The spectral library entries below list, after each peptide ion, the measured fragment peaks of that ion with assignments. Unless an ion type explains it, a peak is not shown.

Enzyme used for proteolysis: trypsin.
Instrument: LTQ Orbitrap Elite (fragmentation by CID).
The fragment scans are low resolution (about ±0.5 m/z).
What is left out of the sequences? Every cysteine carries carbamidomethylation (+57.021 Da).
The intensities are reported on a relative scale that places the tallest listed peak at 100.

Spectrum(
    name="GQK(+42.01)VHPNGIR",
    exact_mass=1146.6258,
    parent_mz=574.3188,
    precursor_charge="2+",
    mz=[175.10, 339.28, 345.26, 356.17, 357.13, 427.35, 438.32, 455.23, 459.31, 460.29, 481.98, 556.41, 557.39, 592.33, 593.35, 693.45, 694.41, 786.39, 787.39, 792.48, 793.47, 962.67, 963.65, 973.56, 974.61],
    height=[4, 3, 3, 32, 7, 5, 3, 12, 12, 5, 24, 100, 44, 35, 10, 60, 19, 44, 23, 22, 8, 6, 3, 5, 3],
    assignment=["y1", "b3-NH3", "y3", "b3", "b3 13C", "a4", "b4-NH3", "b4", "y4", "y4 13C", "y8 2+", "y5", "y5 13C", "b5", "b5 13C", "y6", "y6 13C", "b7-NH3", "b7-NH3 13C", "y7", "y7 13C", "y8", "y8 13C", "b9", "b9 13C"]
)
P(correct): 0.99

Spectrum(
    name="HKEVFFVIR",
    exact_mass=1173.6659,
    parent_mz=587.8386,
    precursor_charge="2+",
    mz=[175.10, 248.12, 266.13, 367.28, 377.18, 387.34, 395.26, 476.24, 494.40, 519.52, 534.32, 535.46, 579.03, 681.46, 682.51, 780.50, 781.47, 788.53, 869.53, 887.61, 891.56, 909.58, 910.55, 982.60, 1000.63, 1037.76, 1038.74],
    height=[3, 14, 14, 7, 10, 2, 6, 2, 10, 47, 7, 2, 28, 24, 9, 38, 18, 2, 3, 4, 4, 100, 55, 3, 5, 14, 11],
    assignment=["y1", "b2-H2O", "b2", "a3", "b3-H2O", "y3", "b3", "b4-H2O", "b4", "y8 2+", "y4", "y4 13C", "precursor-H2O 2+", "y5", "y5 13C", "y6", "y6 13C", "b6", "b7-H2O", "b7", "y7-H2O", "y7", "y7 13C", "b8-H2O", "b8", "y8", "y8 13C"]
)
P(correct): 0.99

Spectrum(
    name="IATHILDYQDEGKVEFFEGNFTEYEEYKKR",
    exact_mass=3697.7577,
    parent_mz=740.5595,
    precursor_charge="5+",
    mz=[212.10, 528.44, 623.59, 696.79, 706.49, 723.47, 724.48, 764.50, 782.69, 857.27, 882.49, 921.62, 927.53, 930.74, 1055.64],
    height=[10, 8, 18, 9, 12, 100, 28, 9, 46, 15, 32, 9, 5, 27, 5],
    assignment=["b4 2+", "b9 2+", "y9 2+", "y10 2+", "y5-NH3 or y16 3+", "y5", "y5 13C", "b7", "y12 2+", "b15 2+", "y21 3+", "b16-H2O 2+", "b8", "b16 2+", "b9"]
)
P(correct): 0.99

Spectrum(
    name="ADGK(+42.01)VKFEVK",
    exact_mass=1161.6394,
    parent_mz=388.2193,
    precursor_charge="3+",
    mz=[129.04, 159.01, 187.01, 246.17, 325.67, 375.34, 382.37, 396.25, 459.37, 489.02, 495.27, 522.36, 523.44, 537.51, 546.53],
    height=[3, 4, 12, 10, 3, 12, 2, 2, 6, 100, 2, 6, 2, 20, 48],
    assignment=["y1-H2O", "a2", "b2", "y2", "y5 2+", "y3 or y6 2+", "precursor-H2O 3+", "b4-H2O", "b8 2+", "y8 2+", "b5-H2O", "y4", "y4 13C", "y9-H2O 2+", "y9 2+"]
)
P(correct): 0.90
Not ruled out: ADGKVK(+42.01)FEVK (prob. 0.10)